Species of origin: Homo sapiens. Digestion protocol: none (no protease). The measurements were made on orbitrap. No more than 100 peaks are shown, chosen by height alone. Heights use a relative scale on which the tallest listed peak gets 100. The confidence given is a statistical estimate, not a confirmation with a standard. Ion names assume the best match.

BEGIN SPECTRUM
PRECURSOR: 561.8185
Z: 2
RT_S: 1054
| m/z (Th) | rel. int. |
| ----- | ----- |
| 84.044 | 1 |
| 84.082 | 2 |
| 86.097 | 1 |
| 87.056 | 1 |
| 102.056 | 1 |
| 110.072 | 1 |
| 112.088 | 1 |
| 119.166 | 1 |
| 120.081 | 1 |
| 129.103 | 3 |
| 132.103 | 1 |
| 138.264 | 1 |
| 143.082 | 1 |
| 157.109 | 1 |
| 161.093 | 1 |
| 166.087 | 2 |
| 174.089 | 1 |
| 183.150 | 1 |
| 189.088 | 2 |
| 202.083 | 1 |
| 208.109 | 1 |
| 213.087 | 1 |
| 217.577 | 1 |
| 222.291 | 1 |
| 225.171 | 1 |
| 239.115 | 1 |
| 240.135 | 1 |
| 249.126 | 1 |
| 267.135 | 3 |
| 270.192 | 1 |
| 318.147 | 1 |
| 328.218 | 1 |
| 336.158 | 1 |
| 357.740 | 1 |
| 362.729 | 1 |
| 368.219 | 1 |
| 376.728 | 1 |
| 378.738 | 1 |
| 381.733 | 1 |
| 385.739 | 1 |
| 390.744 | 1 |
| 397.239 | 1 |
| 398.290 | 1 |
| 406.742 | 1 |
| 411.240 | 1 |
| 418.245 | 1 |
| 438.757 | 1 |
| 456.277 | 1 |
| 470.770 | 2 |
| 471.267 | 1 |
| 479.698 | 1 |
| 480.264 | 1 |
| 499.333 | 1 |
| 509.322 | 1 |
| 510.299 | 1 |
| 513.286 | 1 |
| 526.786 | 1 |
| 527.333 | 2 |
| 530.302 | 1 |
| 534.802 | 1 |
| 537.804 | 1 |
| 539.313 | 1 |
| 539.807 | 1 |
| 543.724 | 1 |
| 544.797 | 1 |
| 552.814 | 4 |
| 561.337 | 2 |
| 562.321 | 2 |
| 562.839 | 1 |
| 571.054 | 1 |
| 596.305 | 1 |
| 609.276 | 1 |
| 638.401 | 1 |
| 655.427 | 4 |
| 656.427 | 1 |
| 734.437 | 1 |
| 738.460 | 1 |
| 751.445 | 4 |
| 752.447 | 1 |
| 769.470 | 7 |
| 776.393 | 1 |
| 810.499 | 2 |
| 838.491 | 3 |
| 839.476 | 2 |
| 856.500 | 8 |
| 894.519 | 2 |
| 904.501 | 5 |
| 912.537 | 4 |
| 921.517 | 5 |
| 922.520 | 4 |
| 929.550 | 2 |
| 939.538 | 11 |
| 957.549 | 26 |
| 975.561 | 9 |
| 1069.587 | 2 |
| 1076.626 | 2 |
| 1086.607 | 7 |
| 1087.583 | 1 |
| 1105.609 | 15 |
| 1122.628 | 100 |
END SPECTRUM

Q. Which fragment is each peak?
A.
166.09 y1 +F
267.14 y2 +T
596.31 y5 +KNS
270.19 b2 +RL
398.29 b3 +K
527.33 b4 +E
655.43 b5 +K
328.22 b5++
769.47 b6 +N
856.50 b7 +S
957.55 b8 +T
249.13 y2-H2O
336.16 y3-H2O
509.32 b4-H2O
638.40 b5-NH3
376.73 b6-NH3++
838.49 b7-H2O
839.48 b7-NH3
939.54 b8-H2O
470.77 b8-NH3++
499.33 a4
929.55 a8
552.81 p-H2O++
1122.63 p
84.04 E-H2O immonium
84.08 K-NH3 immonium
86.10 L/I immonium
87.06 N immonium
102.06 E immonium
112.09 R-NH3 immonium
120.08 F immonium
656.43 b5 13C

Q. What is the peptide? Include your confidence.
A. RLKEKNSTF, 0.99